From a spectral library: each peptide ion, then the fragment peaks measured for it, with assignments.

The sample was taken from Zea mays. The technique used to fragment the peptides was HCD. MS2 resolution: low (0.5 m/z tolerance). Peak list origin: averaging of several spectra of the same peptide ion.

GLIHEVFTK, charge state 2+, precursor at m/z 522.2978
-----
120.12 <58.4%> = immonium F
147.13 <100.0%> = y(1)
159.12 <10.6%>
187.13 <14.1%>
197.08 <16.5%>
223.21 <12.0%>
230.19 <30.9%>
248.10 <38.7%> = y(2)
249.18 <22.2%>
343.18 <10.8%>
494.15 <45.8%> = y(4)
505.22 <9.4%>
536.27 <8.5%>
551.30 <14.5%>
614.38 <18.9%>
623.29 <38.7%> = y(5)
627.31 <14.0%>
649.30 <31.3%> = b(6)
650.40 <16.5%> = b(6) isotope
743.38 <6.8%> = y(6)-NH3
761.34 <30.5%>
765.49 <6.0%>
769.52 <4.7%>
796.37 <15.6%> = b(7)
855.43 <10.5%> = y(7)-H2O
-----
Confidence: 99%

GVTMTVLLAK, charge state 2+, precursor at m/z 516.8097
-----
147.12 <28.5%> = y(1)
201.14 <15.2%> = y(2)-NH3
205.18 <35.9%>
207.18 <37.0%>
212.18 <4.6%>
218.23 <26.3%> = y(2)
227.25 <5.5%>
235.17 <20.8%>
258.16 <19.6%> = b(3)
295.22 <13.3%>
302.20 <7.0%>
314.24 <24.0%> = y(3)-NH3
315.23 <5.1%>
331.28 <36.5%> = y(3)
332.25 <9.8%>
334.24 <7.8%>
399.40 <7.6%>
408.32 <5.7%>
415.25 <11.1%>
417.31 <4.5%>
444.39 <28.2%> = y(4)
470.37 <8.6%>
472.39 <7.3%> = b(5)-H2O
498.45 <8.5%>
499.36 <4.2%>
508.06 <9.9%> = parent-H2O^2
510.35 <5.2%>
528.39 <11.4%>
543.49 <22.2%> = y(5)
546.40 <8.6%>
563.45 <3.2%>
641.47 <7.4%>
644.53 <100.0%> = y(6)
645.52 <21.7%> = y(6) isotope
648.43 <6.3%>
669.47 <26.0%>
775.55 <36.0%> = y(7)
798.51 <29.4%>
799.47 <10.6%>
858.56 <7.5%>
876.60 <59.5%> = y(8)
877.60 <16.6%> = y(8) isotope
886.62 <4.2%> = b(9)
-----
Confidence: 99%

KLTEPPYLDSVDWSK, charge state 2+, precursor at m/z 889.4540
-----
120.20 <17.3%>
129.12 <84.8%> = y(1)-H2O
130.13 <39.3%>
136.08 <16.8%> = immonium Y
147.14 <26.4%> = y(1)
159.06 <30.1%> = immonium W
169.07 <14.3%>
171.19 <13.3%>
175.04 <21.0%>
181.06 <13.6%>
185.07 <20.8%>
186.11 <13.0%>
187.15 <14.1%>
197.17 <19.7%>
199.10 <13.3%>
215.16 <17.9%>
216.11 <16.8%>
228.11 <12.6%>
234.13 <30.5%> = y(2)
242.09 <20.1%> = b(2)
244.09 <21.9%>
284.15 <33.0%>
290.09 <16.9%>
301.01 <21.6%>
318.06 <45.7%>
326.14 <13.7%> = b(3)-NH3
343.11 <18.7%> = b(3)
344.14 <12.7%>
355.05 <32.2%>
372.13 <14.1%>
420.17 <29.1%> = y(3)
431.13 <20.3%>
444.20 <15.9%> = a(4)
454.26 <27.6%> = b(4)-H2O
471.33 <14.4%>
472.21 <35.5%> = b(4)
532.20 <13.3%>
535.27 <16.7%> = y(4)
586.27 <21.9%>
620.29 <23.3%>
653.98 <65.8%> = y(11)^2
655.09 <19.1%>
721.37 <23.0%> = y(6)
832.34 <37.9%>
836.34 <13.6%> = y(7)
860.40 <12.6%>
880.57 <15.9%> = parent-H2O^2
887.37 <34.4%>
919.46 <74.5%>
920.43 <20.9%>
1032.47 <20.6%>
1063.50 <20.9%>
1146.52 <23.1%>
1209.49 <25.7%> = y(10)
1210.53 <20.0%> = y(10) isotope
1247.55 <28.8%>
1288.67 <12.8%> = y(11)-H2O
1306.62 <100.0%> = y(11)
1307.58 <83.0%> = y(11) isotope
1308.57 <29.8%>
1348.65 <26.2%>
1354.62 <43.2%>
1536.75 <13.1%> = y(13)
1537.72 <14.7%> = y(13) isotope
-----
Confidence: 99%